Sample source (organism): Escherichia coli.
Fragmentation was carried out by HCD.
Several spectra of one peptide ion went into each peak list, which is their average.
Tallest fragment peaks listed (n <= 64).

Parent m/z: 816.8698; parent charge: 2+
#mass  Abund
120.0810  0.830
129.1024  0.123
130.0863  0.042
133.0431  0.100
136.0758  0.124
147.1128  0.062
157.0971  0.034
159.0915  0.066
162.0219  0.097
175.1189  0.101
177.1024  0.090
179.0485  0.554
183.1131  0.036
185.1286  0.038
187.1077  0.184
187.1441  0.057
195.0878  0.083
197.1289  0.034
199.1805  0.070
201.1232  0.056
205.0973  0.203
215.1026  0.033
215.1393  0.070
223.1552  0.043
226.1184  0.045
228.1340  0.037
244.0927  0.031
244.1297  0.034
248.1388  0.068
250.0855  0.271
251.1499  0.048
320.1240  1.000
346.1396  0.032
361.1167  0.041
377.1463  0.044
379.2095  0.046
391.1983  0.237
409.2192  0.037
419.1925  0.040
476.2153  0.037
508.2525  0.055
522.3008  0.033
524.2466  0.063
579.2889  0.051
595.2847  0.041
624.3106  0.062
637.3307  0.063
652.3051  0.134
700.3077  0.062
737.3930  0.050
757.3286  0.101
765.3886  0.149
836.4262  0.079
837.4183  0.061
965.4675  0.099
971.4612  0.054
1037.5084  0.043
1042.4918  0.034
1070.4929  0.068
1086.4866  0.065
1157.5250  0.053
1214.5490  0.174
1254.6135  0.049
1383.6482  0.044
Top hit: FGDVGADTLGHIAEAC(+57.02) (confidence 99%)
Modifications: carbamidomethylation on C16 | Theoretical neutral mass: 1631.7250 Da | Cleavages seen: 12 of 15 | Protein: Phosphopentomutase (deoB, P0A6K6) | Species: Escherichia coli
Fragment ions:
179.05	y1
250.09	y2
700.31	y6
757.33	y7
971.46	y9
1086.49	y10
1157.53	y11
1214.55	y12
205.10	b2
320.12	b3
419.19	b4
476.22	b5
1070.49	b11
1254.61	b13
1383.65	b14
361.12	y3-H2O
177.10	a2
391.20	a4
1042.49	a11
129.10	int(VG-CO)
157.10	int(VG)
185.13	int(IA)
187.11	int(DV-CO)
187.14	int(TL-CO)
195.09	int(GH)
197.13	int(TL-H2O)
215.10	int(DV)
215.14	int(TL)
223.16	int(HI-CO)
228.13	int(VGA)
244.09	int(GAD)
251.15	int(HI)
379.21	int(GHIA)
409.22	int(TLGH)
120.08	immonium F
133.04	immonium C(cam)